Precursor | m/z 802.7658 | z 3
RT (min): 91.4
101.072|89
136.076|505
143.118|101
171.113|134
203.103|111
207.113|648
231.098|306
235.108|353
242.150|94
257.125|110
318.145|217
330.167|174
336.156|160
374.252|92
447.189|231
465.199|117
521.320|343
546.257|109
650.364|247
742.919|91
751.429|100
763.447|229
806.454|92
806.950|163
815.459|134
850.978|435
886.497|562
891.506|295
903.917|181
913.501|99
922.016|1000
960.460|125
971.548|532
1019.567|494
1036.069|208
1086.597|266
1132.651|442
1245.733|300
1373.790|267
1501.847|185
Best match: AYTEVAAAQQQLLQQLEFARK (0.99)
Modified residues: none | Calculated mass: 2405.2703 Da | Protein match: Envoplakin (EVPL, Q92817) | Location: 863-883 | Observed mass: 2405.276 Da
Annotated peaks: 101.072 -> Q immonium; 136.076 -> Y immonium; 143.118 -> internal-VA-CO; 171.113 -> internal-VA; 203.103 -> internal-TE-CO; 207.113 -> a2; 231.098 -> internal-TE; 235.108 -> b2; 242.150 -> internal-QL; 257.125 -> internal-QQ; 318.145 -> b3-H2O; 330.167 -> internal-TEV; 336.156 -> b3; 374.252 -> y3; 447.189 -> b4-H2O; 465.199 -> b4; 521.320 -> y4; 546.257 -> b5-H2O; 650.364 -> y5; 742.919 -> y12-NH3++; 751.429 -> y12++; 763.447 -> y6; 806.454 -> y13-H2O++; 806.950 -> y13-NH3++; 815.459 -> y13++; 850.978 -> y14++; 886.497 -> y15++; 891.506 -> y7; 913.501 -> y16-NH3++; 922.016 -> y16++; 971.548 -> y17++; 1019.567 -> y8; 1036.069 -> y18++; 1086.597 -> y19++; 1132.651 -> y9; 1245.733 -> y10; 1373.790 -> y11; 1501.847 -> y12

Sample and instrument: The biological material was derived from Homo sapiens. Conditions of this sample: material: saliva; clinical group: healthy. Proteolysis was carried out with trypsin. Fragmentation by HCD.